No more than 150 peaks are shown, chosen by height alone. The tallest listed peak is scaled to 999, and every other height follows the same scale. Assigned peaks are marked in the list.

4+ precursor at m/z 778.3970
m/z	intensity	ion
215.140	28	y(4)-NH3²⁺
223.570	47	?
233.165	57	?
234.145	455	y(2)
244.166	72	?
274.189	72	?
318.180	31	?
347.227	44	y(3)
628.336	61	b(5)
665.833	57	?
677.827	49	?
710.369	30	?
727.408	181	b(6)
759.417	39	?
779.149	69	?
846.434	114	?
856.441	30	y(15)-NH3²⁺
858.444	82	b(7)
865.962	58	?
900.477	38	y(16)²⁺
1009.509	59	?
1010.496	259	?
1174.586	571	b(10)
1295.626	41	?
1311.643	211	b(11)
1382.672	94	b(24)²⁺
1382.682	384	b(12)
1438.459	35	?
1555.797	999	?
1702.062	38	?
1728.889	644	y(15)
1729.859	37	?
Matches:
- [Carbamyl]-RIDTVVMSTQHAPDIGMNQLREEVISK (very low, 30%)

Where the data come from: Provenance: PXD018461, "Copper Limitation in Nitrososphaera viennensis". The sample was prepared from Nitrososphaera viennensis EN76. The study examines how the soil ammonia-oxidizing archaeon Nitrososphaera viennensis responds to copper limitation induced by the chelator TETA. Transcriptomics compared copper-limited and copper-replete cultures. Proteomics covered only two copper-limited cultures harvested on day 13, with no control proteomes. Sample conditions: strain: EN76; material: cells; treatment: copper limitation (TETA chelator); time: 13 days; extract: TRIzol protein extract. Enzyme used for proteolysis: trypsin. Instrument for these spectra: Q Exactive Plus. Fragments with a clear isotope pattern were recalculated as singly charged ions.